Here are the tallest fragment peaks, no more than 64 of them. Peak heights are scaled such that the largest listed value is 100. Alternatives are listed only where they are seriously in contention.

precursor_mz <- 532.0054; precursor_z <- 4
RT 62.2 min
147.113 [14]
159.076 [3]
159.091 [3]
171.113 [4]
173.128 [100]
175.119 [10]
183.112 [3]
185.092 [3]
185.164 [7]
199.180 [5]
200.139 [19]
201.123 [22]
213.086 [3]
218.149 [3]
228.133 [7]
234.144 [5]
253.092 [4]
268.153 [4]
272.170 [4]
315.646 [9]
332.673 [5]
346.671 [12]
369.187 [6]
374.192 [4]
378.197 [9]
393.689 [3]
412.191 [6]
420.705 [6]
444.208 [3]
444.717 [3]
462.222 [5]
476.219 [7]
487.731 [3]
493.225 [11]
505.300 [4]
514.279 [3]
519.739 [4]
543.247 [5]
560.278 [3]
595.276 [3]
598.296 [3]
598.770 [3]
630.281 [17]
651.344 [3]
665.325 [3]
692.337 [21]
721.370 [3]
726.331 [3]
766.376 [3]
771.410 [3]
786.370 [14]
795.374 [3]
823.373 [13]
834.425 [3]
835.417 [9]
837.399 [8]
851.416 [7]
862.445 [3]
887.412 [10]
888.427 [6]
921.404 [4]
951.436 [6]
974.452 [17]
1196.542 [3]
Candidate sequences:
#1 SLPDRPPEMQSTGVHDGSSK [90%]
Formula: C87H141N27O33S
Calculated monoisotopic mass: 2123.9906 Da
Share of listed intensity explained: 56%
Bonds covered: 9 of 19
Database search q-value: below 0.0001
Residues the ladder does not order: S1-L2, P3-Q10, G13-V14, G17-S18
What each peak is: 173.13 a2 | 201.12 b2 | 692.34 int PDRPPE | 630.28 y6 | 974.45 y10 | 147.11 y1 | 786.37 y8 | 493.23 y5 | 887.41 y9 | 378.20 y4 | 315.65 y6++ | 369.19 int PDR | 234.14 y2 | 543.25 y11-NH3++ | 253.09 int HD | 185.09 int PD-CO | 487.73 y10++ | 213.09 int PD | 159.08 int TG | 183.11 b2-H2O | 393.69 y8++ | 444.21 y9++

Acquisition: The biological source of the sample is Arabidopsis thaliana. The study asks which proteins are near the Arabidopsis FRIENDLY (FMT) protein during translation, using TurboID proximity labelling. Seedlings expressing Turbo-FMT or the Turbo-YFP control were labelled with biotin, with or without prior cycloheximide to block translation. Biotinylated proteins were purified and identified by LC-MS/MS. The sample: material: seedlings; time: 8 days growth, 6 h biotin labelling; medium: liquid medium; extract: streptavidin-purified biotinylated proteins, on-bead trypsin digest. Digestion: trypsin. Tandem mass spectra were obtained on Q Exactive Plus.